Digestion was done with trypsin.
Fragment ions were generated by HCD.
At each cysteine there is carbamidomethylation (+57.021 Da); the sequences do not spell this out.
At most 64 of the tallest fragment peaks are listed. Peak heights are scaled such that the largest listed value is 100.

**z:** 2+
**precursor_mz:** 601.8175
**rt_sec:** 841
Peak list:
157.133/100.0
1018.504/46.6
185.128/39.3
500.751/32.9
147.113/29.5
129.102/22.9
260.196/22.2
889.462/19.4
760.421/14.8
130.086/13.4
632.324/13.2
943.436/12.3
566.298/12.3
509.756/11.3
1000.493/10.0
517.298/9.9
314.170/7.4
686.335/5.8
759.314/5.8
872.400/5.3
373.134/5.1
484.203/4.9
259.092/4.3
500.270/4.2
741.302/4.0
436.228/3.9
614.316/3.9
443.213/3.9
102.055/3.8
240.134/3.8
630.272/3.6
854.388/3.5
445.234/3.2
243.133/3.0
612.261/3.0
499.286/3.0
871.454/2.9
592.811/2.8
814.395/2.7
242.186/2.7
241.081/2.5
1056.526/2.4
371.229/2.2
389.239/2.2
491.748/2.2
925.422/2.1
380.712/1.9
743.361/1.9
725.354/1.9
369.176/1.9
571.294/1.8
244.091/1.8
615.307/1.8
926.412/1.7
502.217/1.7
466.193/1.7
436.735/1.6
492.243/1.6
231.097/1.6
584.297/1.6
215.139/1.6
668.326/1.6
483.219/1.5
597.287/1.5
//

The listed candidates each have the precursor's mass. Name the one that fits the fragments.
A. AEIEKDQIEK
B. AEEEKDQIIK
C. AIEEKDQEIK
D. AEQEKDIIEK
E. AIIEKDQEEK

The answer is C.

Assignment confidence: almost certain
Fragment matches:
147.11: y1 +K
260.20: y2 +I
389.24: y3 +E
517.30: y4 +Q
632.32: y5 +D
760.42: y6 +K
380.71: y6++
889.46: y7 +E
445.23: y7++
1018.50: y8 +E
509.76: y8++
566.30: y9++ +I
185.13: b2 +AI
314.17: b3 +E
443.21: b4 +E
686.34: b6 +KD
814.40: b7 +Q
943.44: b8 +E
1056.53: b9 +I
129.10: y1-H2O
130.09: y1-NH3
242.19: y2-H2O
371.23: y3-H2O
499.29: y4-H2O
500.27: y4-NH3
614.32: y5-H2O
871.45: y7-H2O
436.23: y7-H2O++
1000.49: y8-H2O
500.75: y8-H2O++
668.33: b6-H2O
925.42: b8-H2O
926.41: b8-NH3
157.13: a2
592.81: prec-H2O++
215.14: internal IE-CO
231.10: internal EE-CO
241.08: internal EE-H2O
243.13: internal IE
244.09: internal DQ
259.09: internal EE
373.13: internal DQE
502.22: internal EEKD
102.06: immonium E